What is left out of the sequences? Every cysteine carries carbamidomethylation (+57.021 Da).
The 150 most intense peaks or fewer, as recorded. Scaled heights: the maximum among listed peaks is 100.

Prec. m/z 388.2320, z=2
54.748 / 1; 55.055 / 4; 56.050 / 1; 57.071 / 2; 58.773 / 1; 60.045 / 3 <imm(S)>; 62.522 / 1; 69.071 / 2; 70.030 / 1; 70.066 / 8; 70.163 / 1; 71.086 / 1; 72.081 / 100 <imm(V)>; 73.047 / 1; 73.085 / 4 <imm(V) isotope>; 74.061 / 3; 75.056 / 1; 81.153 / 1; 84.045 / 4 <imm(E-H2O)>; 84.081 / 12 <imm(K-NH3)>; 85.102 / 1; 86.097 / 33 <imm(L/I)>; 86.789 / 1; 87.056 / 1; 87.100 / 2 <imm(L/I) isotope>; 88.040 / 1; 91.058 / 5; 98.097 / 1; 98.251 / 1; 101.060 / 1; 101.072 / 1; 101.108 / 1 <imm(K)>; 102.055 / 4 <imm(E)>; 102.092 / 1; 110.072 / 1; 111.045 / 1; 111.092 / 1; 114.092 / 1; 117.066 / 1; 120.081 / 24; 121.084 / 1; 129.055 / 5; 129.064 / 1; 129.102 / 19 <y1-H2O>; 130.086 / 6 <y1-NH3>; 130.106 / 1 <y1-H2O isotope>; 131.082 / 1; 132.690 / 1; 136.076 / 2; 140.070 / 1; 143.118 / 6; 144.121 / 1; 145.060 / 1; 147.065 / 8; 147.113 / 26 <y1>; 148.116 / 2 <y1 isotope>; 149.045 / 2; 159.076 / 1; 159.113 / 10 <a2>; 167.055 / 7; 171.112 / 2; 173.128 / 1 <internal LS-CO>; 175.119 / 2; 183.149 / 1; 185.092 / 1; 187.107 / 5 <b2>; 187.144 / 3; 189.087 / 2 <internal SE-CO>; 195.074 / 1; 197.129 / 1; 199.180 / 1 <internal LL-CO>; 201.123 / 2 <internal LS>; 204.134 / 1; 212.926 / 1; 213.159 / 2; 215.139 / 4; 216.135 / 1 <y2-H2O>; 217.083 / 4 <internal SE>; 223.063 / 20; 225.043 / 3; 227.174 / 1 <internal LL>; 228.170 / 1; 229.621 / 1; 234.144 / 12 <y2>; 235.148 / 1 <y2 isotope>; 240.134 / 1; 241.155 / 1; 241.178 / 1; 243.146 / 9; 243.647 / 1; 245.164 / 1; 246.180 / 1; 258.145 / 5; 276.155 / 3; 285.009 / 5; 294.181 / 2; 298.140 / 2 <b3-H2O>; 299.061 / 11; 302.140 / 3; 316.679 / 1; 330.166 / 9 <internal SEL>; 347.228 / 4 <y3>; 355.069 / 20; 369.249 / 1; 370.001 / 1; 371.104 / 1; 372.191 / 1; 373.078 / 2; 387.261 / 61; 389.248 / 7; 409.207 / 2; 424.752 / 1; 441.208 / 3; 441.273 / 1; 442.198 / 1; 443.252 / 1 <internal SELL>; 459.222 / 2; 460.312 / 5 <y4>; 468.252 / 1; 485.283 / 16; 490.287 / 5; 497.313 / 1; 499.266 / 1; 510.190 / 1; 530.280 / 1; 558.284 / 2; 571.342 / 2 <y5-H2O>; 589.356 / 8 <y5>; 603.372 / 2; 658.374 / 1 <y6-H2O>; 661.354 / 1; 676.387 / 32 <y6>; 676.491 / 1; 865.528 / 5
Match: VSELLSK (prob. 0.95)
Molecular formula: C34H62N8O12
Matched intensity: 50%
Bonds covered: 6 of 6
Neutral mass: 774.449 Da

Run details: The biological source of the sample is Flavobacterium johnsoniae. Recorded for this sample: strain: CJ1827 (streptomycin-resistant derivative of ATCC 17061); material: cell lysate; medium: Casitone Yeast Extract (CYE); extract: anti-GFP co-immunoprecipitation after DSSO cross-linking. Cleaved with trypsin. The experiment used Q Exactive Plus as its mass spectrometer. Where isotope peaks gave a fragment's charge, it was converted to its singly charged m/z.